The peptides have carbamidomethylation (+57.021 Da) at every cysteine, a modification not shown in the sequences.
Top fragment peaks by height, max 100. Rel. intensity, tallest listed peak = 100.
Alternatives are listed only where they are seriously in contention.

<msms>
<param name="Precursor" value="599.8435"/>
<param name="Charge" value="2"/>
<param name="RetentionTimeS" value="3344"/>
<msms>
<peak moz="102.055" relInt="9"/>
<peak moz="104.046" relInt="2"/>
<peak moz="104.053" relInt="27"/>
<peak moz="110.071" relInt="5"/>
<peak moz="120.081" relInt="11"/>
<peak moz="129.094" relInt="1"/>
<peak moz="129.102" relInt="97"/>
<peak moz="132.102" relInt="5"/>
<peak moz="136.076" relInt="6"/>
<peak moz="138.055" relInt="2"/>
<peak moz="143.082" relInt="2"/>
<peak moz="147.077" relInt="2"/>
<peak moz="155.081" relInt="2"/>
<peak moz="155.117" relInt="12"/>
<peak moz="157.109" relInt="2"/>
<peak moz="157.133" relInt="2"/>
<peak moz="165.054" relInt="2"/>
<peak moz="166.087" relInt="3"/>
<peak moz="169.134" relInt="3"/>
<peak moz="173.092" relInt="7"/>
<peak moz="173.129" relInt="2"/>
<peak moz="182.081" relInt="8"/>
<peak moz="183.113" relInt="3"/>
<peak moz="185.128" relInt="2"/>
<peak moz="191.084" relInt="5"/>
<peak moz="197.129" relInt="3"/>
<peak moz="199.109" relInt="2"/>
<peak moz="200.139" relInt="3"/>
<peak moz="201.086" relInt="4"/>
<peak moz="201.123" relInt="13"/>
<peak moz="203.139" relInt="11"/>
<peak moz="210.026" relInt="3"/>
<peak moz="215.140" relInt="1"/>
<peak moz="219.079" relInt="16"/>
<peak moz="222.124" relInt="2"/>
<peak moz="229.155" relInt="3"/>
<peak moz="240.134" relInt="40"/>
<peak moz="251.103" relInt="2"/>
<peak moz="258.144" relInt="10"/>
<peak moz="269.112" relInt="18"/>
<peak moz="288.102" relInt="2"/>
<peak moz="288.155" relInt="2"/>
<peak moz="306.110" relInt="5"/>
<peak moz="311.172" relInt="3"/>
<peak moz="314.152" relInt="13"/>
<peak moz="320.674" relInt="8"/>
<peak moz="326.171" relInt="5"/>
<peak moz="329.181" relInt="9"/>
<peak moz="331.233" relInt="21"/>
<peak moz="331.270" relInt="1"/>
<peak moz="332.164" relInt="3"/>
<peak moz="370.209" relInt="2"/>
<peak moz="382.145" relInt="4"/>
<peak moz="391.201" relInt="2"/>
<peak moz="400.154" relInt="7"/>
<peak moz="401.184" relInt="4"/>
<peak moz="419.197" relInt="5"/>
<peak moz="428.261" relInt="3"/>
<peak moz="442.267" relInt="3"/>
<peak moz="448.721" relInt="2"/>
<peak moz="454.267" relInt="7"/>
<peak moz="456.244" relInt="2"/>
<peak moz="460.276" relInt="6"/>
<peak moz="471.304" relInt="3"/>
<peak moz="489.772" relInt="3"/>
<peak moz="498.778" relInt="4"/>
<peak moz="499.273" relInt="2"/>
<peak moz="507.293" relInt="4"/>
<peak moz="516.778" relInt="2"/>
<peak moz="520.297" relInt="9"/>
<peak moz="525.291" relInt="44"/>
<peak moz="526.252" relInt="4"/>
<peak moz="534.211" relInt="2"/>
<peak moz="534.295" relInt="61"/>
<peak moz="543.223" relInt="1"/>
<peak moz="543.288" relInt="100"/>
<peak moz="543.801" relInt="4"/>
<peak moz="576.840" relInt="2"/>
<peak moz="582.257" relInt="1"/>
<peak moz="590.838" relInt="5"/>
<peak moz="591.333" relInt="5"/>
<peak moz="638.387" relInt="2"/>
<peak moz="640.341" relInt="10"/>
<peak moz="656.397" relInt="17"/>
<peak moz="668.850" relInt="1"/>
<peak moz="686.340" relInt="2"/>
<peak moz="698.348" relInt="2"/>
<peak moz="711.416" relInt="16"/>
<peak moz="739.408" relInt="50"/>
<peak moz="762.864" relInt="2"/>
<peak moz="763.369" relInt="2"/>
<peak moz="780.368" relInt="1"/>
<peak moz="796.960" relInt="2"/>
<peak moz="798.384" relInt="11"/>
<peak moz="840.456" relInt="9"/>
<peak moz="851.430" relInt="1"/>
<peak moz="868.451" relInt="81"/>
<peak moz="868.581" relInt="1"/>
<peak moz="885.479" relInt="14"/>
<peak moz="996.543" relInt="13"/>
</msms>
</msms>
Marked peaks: y1 +L at 132.102, y2 +A at 203.139, y3 +K at 331.233, y4 +E at 460.276, y6 +PV at 656.397, b4 at 428.261, b5 +D at 543.288, b6 +P at 640.341, b6++ at 320.674, b7 +V at 739.408, b7++ at 370.209, b8 +E at 868.451, b9 +K at 996.543, b9++ at 498.778, b10++ +A at 534.295, y2-H2O at 185.128, y4-H2O at 442.267, y6-H2O at 638.387, b8-NH3 at 851.430, b9-H2O++ at 489.772, b10-H2O++ at 525.291, a7 at 711.416, a8 at 840.456, parent-H2O++ at 590.838, parent-NH3++ at 591.333, internal-PV-CO at 169.134, internal-PV at 197.129, internal-KA at 200.139, internal-TL at 215.140, internal-EK-H2O at 240.134, internal-EK at 258.144, internal-EKA-H2O at 311.172, internal-LDP at 326.171, internal-EKA at 329.181, internal-PVEK at 454.267, imm E at 102.055
Match: RGTLDPVEKAL - near certain
Modifications: none | Share of listed intensity explained: 60% | Backbone bonds with an ion: 7 of 10 | From protein: Heat shock cognate 71 kDa protein (HSPA8, P11142) | Location: 311-321 | Taxon: Homo sapiens | Observed mass: 1197.672 Da | Order taken from the database: R1-L4

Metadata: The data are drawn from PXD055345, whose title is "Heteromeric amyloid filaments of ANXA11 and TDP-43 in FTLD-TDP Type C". Organism(s): Homo sapiens. Sample details: material: prefrontal cortex, sarkosyl-insoluble filament extract; clinical group: FTLD-TDP type C; extract: sarkosyl-insoluble, chymotrypsin digest; fraction: 1. The proteins were cleaved with chymotrypsin. Spectra were acquired by HCD fragmentation; the instrument was Q Exactive Plus.